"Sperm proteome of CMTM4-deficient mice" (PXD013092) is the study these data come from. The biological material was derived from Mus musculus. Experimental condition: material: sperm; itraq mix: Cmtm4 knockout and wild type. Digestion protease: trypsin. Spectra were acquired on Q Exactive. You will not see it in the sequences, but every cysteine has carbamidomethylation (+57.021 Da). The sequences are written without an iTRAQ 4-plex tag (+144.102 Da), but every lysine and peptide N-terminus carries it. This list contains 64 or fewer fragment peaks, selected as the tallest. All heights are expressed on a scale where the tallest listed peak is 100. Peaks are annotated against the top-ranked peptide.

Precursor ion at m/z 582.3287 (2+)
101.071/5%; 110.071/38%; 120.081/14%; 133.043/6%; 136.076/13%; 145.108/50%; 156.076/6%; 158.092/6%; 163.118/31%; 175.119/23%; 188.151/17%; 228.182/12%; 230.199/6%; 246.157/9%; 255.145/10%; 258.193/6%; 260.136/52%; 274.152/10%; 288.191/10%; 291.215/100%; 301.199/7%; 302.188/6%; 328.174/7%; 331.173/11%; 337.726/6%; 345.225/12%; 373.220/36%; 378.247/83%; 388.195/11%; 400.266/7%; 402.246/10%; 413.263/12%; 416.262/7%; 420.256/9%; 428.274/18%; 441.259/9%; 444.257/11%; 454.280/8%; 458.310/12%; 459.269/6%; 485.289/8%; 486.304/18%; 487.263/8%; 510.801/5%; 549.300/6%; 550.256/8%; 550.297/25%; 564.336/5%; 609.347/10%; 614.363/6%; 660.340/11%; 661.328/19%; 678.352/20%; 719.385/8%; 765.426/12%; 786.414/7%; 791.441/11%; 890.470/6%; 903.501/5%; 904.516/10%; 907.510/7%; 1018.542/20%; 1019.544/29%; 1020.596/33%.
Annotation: 291.215: y1, 378.247: y2, 550.297: y4, 678.352: y5, 791.441: y6, 904.516: y7, 260.136: b1, 373.220: b2, 486.304: b3, 614.363: b4, 786.414: b6, 660.340: y5-18, 661.328: y5-17, 345.225: a2, 458.310: a3, 101.071: immonium Q, 145.108: tag ion
Putative IDs: {"DLLQGDSK": "99%"}
Molecular formula: C44[13C]6H86N12[15N]2O17
Calculated mass: 1162.6437 Da
Intensity explained: 47%
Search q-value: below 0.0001
Taxon: Mus musculus